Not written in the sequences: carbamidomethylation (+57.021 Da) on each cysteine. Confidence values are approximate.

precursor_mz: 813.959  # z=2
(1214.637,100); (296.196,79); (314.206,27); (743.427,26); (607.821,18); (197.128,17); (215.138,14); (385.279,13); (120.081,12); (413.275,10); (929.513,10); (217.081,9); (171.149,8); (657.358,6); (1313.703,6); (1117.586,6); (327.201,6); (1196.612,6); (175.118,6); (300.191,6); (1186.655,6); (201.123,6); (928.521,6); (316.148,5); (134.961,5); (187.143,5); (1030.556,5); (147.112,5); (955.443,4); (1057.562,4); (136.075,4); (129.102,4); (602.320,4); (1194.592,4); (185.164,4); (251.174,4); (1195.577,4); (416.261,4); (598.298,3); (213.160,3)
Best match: ITVVPSTWPASEVLK (prob. 99%)
Molecular formula: C76H123N17O22 | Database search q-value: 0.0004 | From protein: Carbamoyl phosphate synthase small chain, chloroplastic (AXG93_3846s1130, A0A176VJ68) | Protein's organism: Marchantia polymorpha | Order taken from the database: I1-T2, P9-L14
Ion assignments: 1214.637 [y11], 296.196 [b3-H2O], 314.206 [b3], 743.427 [y7], 607.821 [y11^2+], 197.128 [b2-H2O], 215.138 [b2], 385.279 [a4], 413.275 [b4], 929.513 [y8], 217.081 [internal-SE], 657.358 [y12^2+], 1313.703 [y12], 1117.586 [y10], 300.191 [internal-TVV], 201.123 [internal-TV], 316.148 [internal-SEV], 187.143 [a2], 1030.556 [y9], 147.112 [y1], 129.102 [y1-H2O], 185.164 [internal-VL-CO], 213.160 [internal-VL]

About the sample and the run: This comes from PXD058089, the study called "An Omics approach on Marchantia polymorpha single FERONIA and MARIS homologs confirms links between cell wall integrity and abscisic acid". The origin of the sample is Marchantia polymorpha. Recorded for this sample: run type: fraction series; material: thallus with rhizoids; pooled conditions: Tak-1, Tak-2, Mpfer-1, Mpmri-1; extract: strong cation exchange fractionation; fraction: SCX fraction 5. Enzyme used for proteolysis: trypsin. How were the spectra acquired? On Q Exactive Plus, using HCD.